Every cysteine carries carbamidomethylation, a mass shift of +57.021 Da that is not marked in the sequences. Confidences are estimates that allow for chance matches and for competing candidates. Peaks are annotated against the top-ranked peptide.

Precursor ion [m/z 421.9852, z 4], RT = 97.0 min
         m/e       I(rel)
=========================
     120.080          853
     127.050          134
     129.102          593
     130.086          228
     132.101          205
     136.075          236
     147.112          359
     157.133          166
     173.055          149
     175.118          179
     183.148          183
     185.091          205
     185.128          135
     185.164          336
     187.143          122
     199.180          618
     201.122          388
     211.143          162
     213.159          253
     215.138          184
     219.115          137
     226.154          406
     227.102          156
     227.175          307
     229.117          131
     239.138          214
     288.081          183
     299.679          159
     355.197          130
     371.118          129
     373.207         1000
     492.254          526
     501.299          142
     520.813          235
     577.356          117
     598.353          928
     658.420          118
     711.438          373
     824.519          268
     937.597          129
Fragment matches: {"147.112": "y1 +K", "373.207": "y3 +PE", "501.299": "y4 +K", "598.353": "y5 +P", "299.679": "y5++", "711.438": "y6 +L", "824.519": "y7 +I", "937.597": "y8 +L", "173.055": "b2 +GD", "288.081": "b3 +D", "129.102": "y1-H2O", "130.086": "y1-NH3", "355.197": "y3-H2O"}
Proposed sequence: GDDITM[Oxidation]VLILPKPEK
Estimated confidence: high
Mods: oxidation on M6; Calculated mass: 1683.9117 Da; Explained intensity: 40%; Species: Homo sapiens; Residues whose order the peaks leave open: G1-D2, I4-V7, P13-E14

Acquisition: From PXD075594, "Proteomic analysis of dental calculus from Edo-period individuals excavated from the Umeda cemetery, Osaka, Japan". The sample material stems from Homo sapiens. Palaeoproteomic analysis of dental calculus from premodern commoners buried in an urban cemetery, used to identify dietary proteins and assess the accessibility of food items. Calculus from each individual was extracted separately, and EDTA and pellet fractions were analysed by LC-MS/MS alongside bone collagen stable isotope analysis. Sample conditions: material: dental calculus (archaeological). Protease used: trypsin. Setup: Q Exactive Plus, HCD.